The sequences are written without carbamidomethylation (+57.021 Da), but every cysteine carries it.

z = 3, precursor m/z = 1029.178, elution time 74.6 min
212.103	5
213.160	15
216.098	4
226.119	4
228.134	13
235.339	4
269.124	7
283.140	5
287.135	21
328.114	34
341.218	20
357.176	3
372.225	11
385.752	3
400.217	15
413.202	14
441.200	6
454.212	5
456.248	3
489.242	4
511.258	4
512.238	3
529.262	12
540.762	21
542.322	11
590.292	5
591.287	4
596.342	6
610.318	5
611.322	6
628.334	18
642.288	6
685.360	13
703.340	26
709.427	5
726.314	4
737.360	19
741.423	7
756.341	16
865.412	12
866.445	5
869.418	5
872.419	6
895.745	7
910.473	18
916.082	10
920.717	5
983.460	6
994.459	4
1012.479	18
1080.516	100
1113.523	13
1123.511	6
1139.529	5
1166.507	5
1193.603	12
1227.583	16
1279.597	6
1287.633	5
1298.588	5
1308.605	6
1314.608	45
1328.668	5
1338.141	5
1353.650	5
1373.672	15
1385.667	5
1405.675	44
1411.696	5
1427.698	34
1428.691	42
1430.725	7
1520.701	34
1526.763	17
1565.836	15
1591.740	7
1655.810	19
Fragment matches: y3 +CFK at 454.21, y5 +ST at 642.29, y6 +N at 756.34, y7 +I at 869.42, y8 +N at 983.46, y9 +P at 1080.52, y9^2 at 540.76, y10 +I at 1193.60, y13 +PDD at 1520.70, y14 +A at 1591.74, y19^2 at 1123.51, b2 +IV at 213.16, b3 +Q at 341.22, b14 at 1565.84, y4-18^2 at 269.12, y21-18^2 at 1227.58, y25-17^2 at 1428.69, b6-18 at 596.34, b7-18 at 709.43, internal PDD at 328.11, internal VQAT at 400.22, internal PDDI at 441.20
Proposed peptide: IVQATTLLTM(ox)DKYAPDDIPNINSTCFK
Confidence in the match: probable
Other contenders: IVQATTLLTM(ox)DKYADPDIPNINSTCFK - unlikely
Mods: oxidation on M10
Chemical formula: C135H217N33O45S2
Matched intensity: 41%
Backbone bonds with an ion: 12 of 26
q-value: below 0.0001
Precursor neutral mass: 3084.512 Da
Order not shown by the fragments: I1-V2, A4-L8, T9-Y13, P15-D17, S23-T24, C25-K27

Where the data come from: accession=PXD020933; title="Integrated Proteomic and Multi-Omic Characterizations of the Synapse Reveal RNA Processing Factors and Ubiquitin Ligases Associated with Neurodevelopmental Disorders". Organisms in this study: Homo sapiens and Mus musculus. Sample details: strain: hiPSC-derived induced neurons; material: induced neurons; time: 3 weeks; extract: postsynaptic density fraction. The protease used was trypsin. Note that the data were acquired on Q Exactive with HCD fragmentation.